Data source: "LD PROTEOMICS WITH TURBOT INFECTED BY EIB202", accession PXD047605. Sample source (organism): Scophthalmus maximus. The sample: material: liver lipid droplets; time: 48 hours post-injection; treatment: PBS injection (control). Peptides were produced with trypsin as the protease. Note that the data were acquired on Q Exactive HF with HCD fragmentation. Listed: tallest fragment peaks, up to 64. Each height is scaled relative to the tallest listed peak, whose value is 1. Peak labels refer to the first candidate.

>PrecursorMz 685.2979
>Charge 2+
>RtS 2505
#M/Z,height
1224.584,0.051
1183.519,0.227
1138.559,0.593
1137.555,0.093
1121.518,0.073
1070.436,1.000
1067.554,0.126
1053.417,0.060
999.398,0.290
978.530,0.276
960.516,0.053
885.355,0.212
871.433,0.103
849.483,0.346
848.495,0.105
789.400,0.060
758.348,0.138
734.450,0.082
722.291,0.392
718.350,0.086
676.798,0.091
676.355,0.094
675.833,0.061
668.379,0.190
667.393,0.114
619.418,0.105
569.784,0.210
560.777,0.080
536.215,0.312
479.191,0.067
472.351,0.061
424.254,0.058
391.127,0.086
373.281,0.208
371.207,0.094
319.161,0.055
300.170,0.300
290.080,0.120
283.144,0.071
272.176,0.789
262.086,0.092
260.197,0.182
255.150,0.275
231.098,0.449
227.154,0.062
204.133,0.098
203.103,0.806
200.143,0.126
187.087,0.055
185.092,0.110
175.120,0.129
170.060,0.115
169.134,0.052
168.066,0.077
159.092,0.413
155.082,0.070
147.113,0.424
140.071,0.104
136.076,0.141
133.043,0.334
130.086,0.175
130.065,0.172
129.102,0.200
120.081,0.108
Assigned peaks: 147.11 -> y1 +K, 204.13 -> y2 +G, 319.16 -> y3 +D, 479.19 -> y4 +C(cam), 536.22 -> y5 +G, 722.29 -> y6 +W, 885.36 -> y7 +Y, 999.40 -> y8 +N, 1070.44 -> y9 +A, 1183.52 -> y10 +L, 300.17 -> b2 +WL, 371.21 -> b3 +A, 129.10 -> y1-H2O, 130.09 -> y1-NH3, 1053.42 -> y9-NH3, 272.18 -> a2, 133.04 -> immonium C(cam), 136.08 -> immonium Y, 159.09 -> immonium W
Best match: WLANYWGC(cam)DGK (0.90)
Modifications: carbamidomethylation on C8
Chemical formula: C63H84N16O17S
Precursor error: -7.9 ppm
Backbone bonds with an ion: 10 of 10
Order taken from the database: none